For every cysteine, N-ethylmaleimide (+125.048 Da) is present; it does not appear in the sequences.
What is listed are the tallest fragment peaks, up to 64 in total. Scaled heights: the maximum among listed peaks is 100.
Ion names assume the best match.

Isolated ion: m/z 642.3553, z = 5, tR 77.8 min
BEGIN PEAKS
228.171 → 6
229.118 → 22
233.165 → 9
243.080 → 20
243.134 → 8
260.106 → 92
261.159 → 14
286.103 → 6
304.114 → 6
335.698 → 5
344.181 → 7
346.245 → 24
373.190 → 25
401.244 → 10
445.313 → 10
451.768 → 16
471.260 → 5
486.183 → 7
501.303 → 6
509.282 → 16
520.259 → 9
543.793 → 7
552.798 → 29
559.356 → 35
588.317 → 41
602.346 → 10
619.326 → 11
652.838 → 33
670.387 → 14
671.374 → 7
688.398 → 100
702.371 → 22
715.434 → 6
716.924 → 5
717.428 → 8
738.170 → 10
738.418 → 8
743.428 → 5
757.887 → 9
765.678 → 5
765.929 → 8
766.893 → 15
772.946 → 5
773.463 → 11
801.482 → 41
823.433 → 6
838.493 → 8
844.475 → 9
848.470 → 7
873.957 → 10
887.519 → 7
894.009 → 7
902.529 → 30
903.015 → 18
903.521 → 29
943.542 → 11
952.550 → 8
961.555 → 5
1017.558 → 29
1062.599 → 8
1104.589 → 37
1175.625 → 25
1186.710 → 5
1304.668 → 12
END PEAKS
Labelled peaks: y3 +KAK at 346.25, y4 +V at 445.31, y5 +N at 559.36, y6 +E at 688.40, y7 +I at 801.48, y7 2+ at 401.24, y8 +T at 902.53, y8 2+ at 451.77, y9 +D at 1017.56, y9 2+ at 509.28, y10 +S at 1104.59, y10 2+ at 552.80, y11 +A at 1175.63, y11 2+ at 588.32, y12 +E at 1304.67, y12 2+ at 652.84, y13 2+ +V at 702.37, y14 2+ +E at 766.89, y15 2+ +L at 823.43, y16 2+ +T at 873.96, b2 +MQ at 260.11, b3 +I at 373.19, b4 +F at 520.26, b5 +V at 619.33, b7 +KT at 848.47, b8 +L at 961.56, b9 +T at 1062.60, b15 2+ at 838.49, b16 2+ +E at 903.02, b16 3+ at 602.35, b17 2+ +V at 952.55, y6-H2O at 670.39, y6-NH3 at 671.37, y6-H2O 2+ at 335.70, y10-H2O 2+ at 543.79, y14-H2O 2+ at 757.89, b2-NH3 at 243.08, b8-H2O at 943.54, b14-H2O 2+ at 772.95, b16-H2O 2+ at 894.01, internal VK at 228.17, internal EV at 229.12, internal IF-CO at 233.17, internal LE at 243.13, internal IF at 261.16, internal SDT-H2O at 286.10, internal SDT at 304.11, internal TLE at 344.18, b16 2+ iso1 at 903.52
Putative peptide: MQIFVKTLTGKTITLEVEASDTIENVKAK (very high)
Modified residues: none | Molecular formula: C142H243N35O46S | Monoisotopic mass: 3206.7472 Da | Share of listed intensity explained: 90% | Cleavages seen: 21 of 28 | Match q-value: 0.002 | Measured neutral mass: 3206.740 Da | Order not shown by the fragments: M1-Q2, K6-T7, G10-I13, K27-K29

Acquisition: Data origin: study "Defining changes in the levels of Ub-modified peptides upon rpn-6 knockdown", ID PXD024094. Material from Caenorhabditis elegans was analysed. Worms lysed in urea, trypsin digested, diGly (K-ε-GG) antibody enrichment of Ub-peptides, C18 StageTip cleanup, label-free LC-MS/MS on Q Exactive Plus. Sample details: material: whole worms; genotype: wild type; time: day 5 of adulthood; extract: diGly (K-ε-GG) peptide enrichment; treatment: rpn-6 RNAi. The sample was digested using trypsin. The experiment used HCD for fragmentation.